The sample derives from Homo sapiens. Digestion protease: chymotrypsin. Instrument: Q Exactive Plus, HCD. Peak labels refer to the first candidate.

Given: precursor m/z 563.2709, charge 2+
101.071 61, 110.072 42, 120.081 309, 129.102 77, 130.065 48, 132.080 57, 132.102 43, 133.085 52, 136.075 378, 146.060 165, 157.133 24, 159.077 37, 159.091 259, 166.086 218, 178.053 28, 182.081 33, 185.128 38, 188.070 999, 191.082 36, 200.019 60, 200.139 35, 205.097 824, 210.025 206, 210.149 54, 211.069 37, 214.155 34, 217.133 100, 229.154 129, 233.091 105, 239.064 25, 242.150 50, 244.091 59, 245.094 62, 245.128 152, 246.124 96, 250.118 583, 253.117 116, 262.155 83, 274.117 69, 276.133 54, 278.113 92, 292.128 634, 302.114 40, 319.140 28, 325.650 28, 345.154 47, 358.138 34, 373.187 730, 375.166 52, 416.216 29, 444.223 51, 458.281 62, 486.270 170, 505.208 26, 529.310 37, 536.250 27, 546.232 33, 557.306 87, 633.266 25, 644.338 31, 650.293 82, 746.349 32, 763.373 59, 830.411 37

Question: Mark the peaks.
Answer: {"205.097": "y1 +W", "292.128": "y2 +S", "278.113": "b2 +NY", "375.166": "b3 +P", "650.293": "b5 +FQ", "763.373": "b6 +I", "274.117": "y2-H2O", "345.154": "y3-H2O", "830.411": "y7-H2O", "358.138": "b3-NH3", "505.208": "b4-NH3", "633.266": "b5-NH3", "746.349": "b6-NH3", "250.118": "a2", "157.133": "internal IA-CO", "159.077": "internal AS", "185.128": "internal IA", "214.155": "internal QI-CO", "217.133": "internal PF-CO", "242.150": "internal QI", "245.128": "internal PF", "276.133": "internal FQ", "373.187": "internal PFQ", "486.270": "internal PFQI", "536.250": "internal YPFQ", "557.306": "internal PFQIA", "644.338": "internal PFQIAS", "101.071": "imm(Q)", "120.081": "imm(F)", "136.075": "imm(Y)", "159.091": "imm(W)"}

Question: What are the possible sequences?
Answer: NYPFQIASW [firm, 99%]

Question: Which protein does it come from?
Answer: 4-trimethylaminobutyraldehyde dehydrogenase (ALDH9A1, P49189), residues 157 to 165.

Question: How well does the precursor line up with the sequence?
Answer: A theoretical m/z of 563.2718 puts the error at -1.6 ppm.

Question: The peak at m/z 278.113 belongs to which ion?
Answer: What appears at m/z 278.113 is b2, namely the first 2 residues (NY), charge 1+.